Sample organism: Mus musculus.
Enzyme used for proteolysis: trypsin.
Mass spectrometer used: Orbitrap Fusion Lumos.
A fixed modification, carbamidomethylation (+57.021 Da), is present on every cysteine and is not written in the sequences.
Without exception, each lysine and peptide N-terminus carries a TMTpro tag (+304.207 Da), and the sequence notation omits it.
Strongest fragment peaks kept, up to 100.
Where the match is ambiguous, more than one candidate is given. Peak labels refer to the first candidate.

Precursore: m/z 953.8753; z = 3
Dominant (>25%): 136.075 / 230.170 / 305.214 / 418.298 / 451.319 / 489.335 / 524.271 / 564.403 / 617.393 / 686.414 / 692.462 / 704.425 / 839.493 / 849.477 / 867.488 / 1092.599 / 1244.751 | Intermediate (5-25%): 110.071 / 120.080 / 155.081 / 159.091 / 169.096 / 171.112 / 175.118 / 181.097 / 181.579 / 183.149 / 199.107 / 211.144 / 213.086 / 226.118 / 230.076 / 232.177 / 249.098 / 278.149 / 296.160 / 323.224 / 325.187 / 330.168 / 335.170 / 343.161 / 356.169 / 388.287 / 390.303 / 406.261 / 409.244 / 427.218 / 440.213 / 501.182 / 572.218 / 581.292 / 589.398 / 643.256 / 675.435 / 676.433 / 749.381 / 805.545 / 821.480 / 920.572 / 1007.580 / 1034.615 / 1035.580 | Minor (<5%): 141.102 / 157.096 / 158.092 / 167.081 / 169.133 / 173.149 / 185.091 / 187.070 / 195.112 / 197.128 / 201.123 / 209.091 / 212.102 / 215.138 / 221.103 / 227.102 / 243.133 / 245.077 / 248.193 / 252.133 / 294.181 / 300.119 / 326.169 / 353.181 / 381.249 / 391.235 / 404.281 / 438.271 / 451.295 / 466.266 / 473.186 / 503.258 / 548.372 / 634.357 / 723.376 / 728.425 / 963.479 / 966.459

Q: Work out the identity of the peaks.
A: 451.319: y1 +K, 564.403: y2 +L, 692.462: y3 +Q, 805.545: y4 +L, 920.572: y5 +D, 1034.615: y6 +N, 1244.751: y8 +PI, 418.298: b1 +L, 489.335: b2 +A, 617.393: b3 +Q, 704.425: b4 +S, 867.488: b5 +Y, 1035.580: b7 +PA, 1092.599: b8 +G, 675.435: y3-NH3, 728.425: y10-NH3++, 686.414: b4-H2O, 849.477: b5-H2O, 390.303: a1, 589.398: a3, 676.433: a4, 839.493: a5, 1007.580: a7, 141.102: int PA-CO, 155.081: int GP, 169.096: int PA, 171.112: int PT-CO, 181.097: int PT-H2O, 183.149: int PI-CO, 185.091: int DP-CO, 195.112: int PP, 197.128: int TL-H2O, 199.107: int PT, 211.144: int PI, 213.086: int DP, 215.138: int TL, 226.118: int PAG, 230.076: int ND, 252.133: int GPP, 278.149: int PPT-H2O, 296.160: int PPT, 325.187: int PIN, 326.169: int LDP, 330.168: int TLD, 343.161: int IND, 353.181: int GPPT, 409.244: int PPTL, 427.218: int PTLD, 440.213: int DPIN, 524.271: int PPTLD, 136.075: imm Y, 305.214: intact tag

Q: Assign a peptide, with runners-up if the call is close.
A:
1) LAQSYPAGPPTLDPINDLQLK: secure